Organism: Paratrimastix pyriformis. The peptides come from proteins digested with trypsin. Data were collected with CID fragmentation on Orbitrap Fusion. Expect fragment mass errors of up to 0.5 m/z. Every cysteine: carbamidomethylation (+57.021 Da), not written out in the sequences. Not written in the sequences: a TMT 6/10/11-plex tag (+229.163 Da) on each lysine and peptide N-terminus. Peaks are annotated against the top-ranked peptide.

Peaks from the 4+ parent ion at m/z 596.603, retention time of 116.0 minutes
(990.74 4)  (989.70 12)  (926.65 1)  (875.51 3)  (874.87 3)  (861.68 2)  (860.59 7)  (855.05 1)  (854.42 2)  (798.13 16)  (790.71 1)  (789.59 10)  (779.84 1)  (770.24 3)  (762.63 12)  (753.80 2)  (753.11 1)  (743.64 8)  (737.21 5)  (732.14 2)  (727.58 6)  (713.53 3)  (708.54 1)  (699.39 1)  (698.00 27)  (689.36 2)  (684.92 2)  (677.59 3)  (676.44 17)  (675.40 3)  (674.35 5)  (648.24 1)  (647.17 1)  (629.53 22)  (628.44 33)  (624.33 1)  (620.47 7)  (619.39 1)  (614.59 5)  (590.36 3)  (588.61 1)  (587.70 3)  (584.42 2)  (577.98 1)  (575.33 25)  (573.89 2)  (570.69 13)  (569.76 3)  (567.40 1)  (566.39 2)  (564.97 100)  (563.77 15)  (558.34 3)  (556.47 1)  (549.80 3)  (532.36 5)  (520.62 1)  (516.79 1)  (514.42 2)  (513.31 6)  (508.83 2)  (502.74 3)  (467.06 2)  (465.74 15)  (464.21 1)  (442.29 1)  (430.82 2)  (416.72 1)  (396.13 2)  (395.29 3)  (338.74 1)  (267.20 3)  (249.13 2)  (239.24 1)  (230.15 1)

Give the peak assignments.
[(465.74, "y10+++"), (513.31, "b3+"), (514.42, "b3+ M+1"), (563.77, "b8++"), (564.97, "y8++"), (628.44, "b9++"), (674.35, "y6+"), (676.44, "b4+"), (677.59, "b4+ M+1"), (698.00, "y10++"), (762.63, "y11++"), (789.59, "b5+"), (790.71, "b5+ M+1"), (798.13, "y12++"), (860.59, "b6+"), (861.68, "b6+ M+1"), (989.70, "b7+"), (990.74, "b7+ M+1")]

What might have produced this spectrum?
#1 LVAYLAEHEPKPFLAAR | confident, 99%

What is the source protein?
E3 ubiquitin-protein ligase HERC2 (PAPYR_6903, A0ABQ8UH86), residues 907 to 923.